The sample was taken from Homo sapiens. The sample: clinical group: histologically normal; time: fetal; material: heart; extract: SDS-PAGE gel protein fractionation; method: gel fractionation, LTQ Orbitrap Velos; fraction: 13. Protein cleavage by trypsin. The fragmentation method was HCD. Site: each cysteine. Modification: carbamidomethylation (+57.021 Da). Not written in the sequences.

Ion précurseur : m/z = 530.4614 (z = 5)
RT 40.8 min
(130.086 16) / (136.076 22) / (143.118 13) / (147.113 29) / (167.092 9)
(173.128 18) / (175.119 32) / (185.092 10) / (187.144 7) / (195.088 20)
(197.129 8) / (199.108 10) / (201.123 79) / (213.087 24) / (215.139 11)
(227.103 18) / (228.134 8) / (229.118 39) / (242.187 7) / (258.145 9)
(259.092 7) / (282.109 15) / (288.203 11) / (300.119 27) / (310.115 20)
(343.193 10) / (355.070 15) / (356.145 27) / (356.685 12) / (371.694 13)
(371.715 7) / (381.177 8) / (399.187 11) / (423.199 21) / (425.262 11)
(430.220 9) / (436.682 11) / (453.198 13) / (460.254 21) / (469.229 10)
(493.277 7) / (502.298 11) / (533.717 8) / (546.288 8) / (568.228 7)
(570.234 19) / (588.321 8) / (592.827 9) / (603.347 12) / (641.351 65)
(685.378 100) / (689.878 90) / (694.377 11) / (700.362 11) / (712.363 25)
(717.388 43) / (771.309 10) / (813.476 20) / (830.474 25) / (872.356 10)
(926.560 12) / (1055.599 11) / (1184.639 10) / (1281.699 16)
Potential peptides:
  GHDLM[+15.9949]SNTPDSVPPEELKPYHIR, probability 0.99
Molecular formula: C115H178N32O38S; Theoretical neutral mass: 2647.2701 Da; Precursor mass error: +0.2 ppm; Intensity explained: 74%; Cleavages seen: 18 of 22; From protein: Aspartate--tRNA ligase, mitochondrial (DARS2, Q6PI48); Protein positions: 610-632; Species: Homo sapiens; Measured neutral mass: 2647.271 Da
Ions assigned: imm Y (136.076), a2 (167.092), y1 (175.119), PD-28 internal (185.092), b2 (195.088), VP internal (197.129), TP internal (199.108), DL-28 internal (201.123), PD internal (213.087), PE internal (227.103), DL internal (229.118), LK internal (242.187), EE internal (259.092), PDS-18 internal (282.109), y2 (288.203), PDS internal (300.119), b3 (310.115), y5(2+) (343.193), PEE internal (356.145), PDSV internal (399.187), b4 (423.199), y3 (425.262), b8(2+) (436.682), PPEE internal (453.198), y11(3+) (460.254), PEEL internal (469.229), y12(3+) (493.277), b10-18(2+) (533.717), b5 (570.234), y4 (588.321), y9(2+) (592.827), y10(2+) (641.351), y5 (685.378), y11(2+) (689.878), PPEELK internal (694.377), b7 (771.309), y6 (813.476), b8 (872.356), y7 (926.560), y8 (1055.599), y9 (1184.639), y10 (1281.699)